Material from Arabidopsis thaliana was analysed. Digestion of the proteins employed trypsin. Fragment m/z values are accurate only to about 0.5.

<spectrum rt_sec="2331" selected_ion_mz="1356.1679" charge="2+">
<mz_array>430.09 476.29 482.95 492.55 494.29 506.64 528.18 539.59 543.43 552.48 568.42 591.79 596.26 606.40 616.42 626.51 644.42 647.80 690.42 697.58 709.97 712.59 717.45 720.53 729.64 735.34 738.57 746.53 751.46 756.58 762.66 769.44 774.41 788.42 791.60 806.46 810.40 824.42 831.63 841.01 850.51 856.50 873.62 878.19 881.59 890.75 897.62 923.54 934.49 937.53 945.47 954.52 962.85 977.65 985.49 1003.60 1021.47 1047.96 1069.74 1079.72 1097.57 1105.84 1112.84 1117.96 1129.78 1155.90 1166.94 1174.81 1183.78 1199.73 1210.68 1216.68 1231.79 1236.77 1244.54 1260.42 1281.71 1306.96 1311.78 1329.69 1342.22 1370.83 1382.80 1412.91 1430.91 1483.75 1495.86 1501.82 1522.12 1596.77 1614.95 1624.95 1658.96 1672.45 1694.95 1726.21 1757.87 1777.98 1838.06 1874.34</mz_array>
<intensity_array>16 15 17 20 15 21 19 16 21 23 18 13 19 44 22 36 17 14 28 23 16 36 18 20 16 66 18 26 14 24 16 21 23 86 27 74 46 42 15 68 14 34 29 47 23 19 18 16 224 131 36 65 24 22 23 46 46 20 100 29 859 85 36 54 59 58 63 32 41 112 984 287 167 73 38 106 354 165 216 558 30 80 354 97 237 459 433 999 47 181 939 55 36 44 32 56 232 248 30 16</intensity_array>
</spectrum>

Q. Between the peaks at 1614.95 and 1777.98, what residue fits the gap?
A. Peak-to-peak difference 163.03; matches tyrosine (Y), residue mass 163.06.

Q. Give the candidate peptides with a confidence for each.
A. LDNLQQEIDFLTALYQAELSQMQ
Confidence: 99%

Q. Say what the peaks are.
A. y5 (606.40), b6 (712.59), y6 (735.34), y7-H2O (788.42), y7 (806.46), b7-NH3 (824.42), y8 (934.49), b8-NH3 (937.53), b8 (954.52), b9 (1069.74), y9 (1097.57), b10-NH3 (1199.73), y10 (1210.68), b10 (1216.68), y11 (1281.71), b11-H2O (1311.78), b11 (1329.69), y12 (1382.80), b12-H2O (1412.91), b12 (1430.91), b13-H2O (1483.75), y13 (1495.86), b13 (1501.82), b14-H2O (1596.77), b14 (1614.95), y14-H2O (1624.95), y15 (1757.87), b15 (1777.98)

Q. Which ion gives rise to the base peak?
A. m/z 1501.82, ion b13, the first 13 residues (LDNLQQEIDFLTA), charge 1+.

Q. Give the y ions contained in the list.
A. y5, y6, y7, y8, y9, y10, y11, y12, y13 and y15.

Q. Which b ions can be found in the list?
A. b6, b8, b9, b10, b11, b12, b13, b14 and b15.